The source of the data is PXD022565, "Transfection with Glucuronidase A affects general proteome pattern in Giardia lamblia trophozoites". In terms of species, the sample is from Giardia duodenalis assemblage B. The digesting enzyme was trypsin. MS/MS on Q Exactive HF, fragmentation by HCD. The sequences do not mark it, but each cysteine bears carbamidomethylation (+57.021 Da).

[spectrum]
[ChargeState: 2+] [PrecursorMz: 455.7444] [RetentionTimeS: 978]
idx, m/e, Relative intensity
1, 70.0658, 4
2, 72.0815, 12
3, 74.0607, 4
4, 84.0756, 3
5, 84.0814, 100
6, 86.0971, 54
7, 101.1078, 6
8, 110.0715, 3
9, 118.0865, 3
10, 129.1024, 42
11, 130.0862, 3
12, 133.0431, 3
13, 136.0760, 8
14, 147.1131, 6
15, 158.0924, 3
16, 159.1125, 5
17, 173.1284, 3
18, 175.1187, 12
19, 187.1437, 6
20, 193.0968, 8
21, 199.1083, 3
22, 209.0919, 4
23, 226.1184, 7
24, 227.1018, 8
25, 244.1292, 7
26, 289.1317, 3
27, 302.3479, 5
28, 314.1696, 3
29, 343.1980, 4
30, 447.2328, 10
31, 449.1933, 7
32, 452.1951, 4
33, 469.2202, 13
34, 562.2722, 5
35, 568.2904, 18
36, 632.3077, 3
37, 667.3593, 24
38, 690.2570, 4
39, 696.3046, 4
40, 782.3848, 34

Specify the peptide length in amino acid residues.
Residue count: 7.

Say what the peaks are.
175.1187: y1 +R, 469.2202: y3 +YM, 568.2904: y4 +V, 667.3593: y5 +V, 782.3848: y6 +D, 244.1292: b2 +KD, 343.1980: b3 +V, 158.0924: y1-17, 289.1317: y2-17, 452.1951: y3-17, 226.1184: b2-18, 227.1018: b2-17, 101.1078: a1, 447.2328: precursor-17^2+, 314.1696: int(DVV), 72.0815: imm. V, 84.0814: imm. K-17, 136.0760: imm. Y

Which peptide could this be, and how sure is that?
1. KDVVYMR	very high

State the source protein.
Wos2/ putative p23-like domain protein (QR46_4209, A0A132NP66), residues 29 to 35.

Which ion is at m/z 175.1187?
m/z: 175.1187 | Ion: y1 | Description: the last residue (R), charge 1+

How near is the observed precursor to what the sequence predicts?
The m/z should be 455.7444 in theory, so the error is 0.0 ppm.